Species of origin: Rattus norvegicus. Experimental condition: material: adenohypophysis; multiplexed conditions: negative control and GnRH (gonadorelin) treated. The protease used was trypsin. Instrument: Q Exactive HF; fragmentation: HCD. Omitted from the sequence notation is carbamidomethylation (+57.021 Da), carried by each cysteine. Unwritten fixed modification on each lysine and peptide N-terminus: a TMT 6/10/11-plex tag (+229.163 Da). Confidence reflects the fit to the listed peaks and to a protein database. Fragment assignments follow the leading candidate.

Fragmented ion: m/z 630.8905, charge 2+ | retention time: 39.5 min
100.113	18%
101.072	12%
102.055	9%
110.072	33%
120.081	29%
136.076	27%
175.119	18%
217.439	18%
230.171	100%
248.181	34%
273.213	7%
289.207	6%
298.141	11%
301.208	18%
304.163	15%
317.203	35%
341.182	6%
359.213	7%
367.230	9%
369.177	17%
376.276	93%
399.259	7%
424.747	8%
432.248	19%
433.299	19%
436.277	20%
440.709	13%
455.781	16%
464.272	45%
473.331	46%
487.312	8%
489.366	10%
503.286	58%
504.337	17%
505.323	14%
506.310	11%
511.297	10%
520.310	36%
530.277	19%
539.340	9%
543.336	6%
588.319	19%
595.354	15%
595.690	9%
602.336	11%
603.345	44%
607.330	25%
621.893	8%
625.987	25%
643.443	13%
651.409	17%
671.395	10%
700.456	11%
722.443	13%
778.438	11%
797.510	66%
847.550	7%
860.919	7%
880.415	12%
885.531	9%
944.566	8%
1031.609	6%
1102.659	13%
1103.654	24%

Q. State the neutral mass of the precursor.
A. Applying (m/z − 1.00728) × 2 yields 1259.766 Da.

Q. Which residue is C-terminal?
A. Lysine, i.e. K.

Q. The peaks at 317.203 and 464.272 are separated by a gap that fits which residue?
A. A gap of 147.069 fits phenylalanine (F), residue mass 147.068.

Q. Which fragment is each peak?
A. 120.081 (immonium F) | 230.171 (whole tag) | 289.207 (a1+) | 317.203 (b1+) | 376.276 (y1+) | 399.259 (y6++) | 433.299 (y2+) | 436.277 (a2+) | 464.272 (b2+) | 621.893 (parent-H2O++) | 643.443 (y4+) | 700.456 (y5+) | 797.510 (y6+)

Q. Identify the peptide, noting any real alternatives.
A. SFPGPLGK
Match probability: 99%

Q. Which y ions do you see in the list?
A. y1, y2, y4, y5 and y6.

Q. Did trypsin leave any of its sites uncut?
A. None were missed.

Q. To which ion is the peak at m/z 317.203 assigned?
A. The ion at m/z 317.203 is b1+, corresponding to the first residue (S), charge 1+.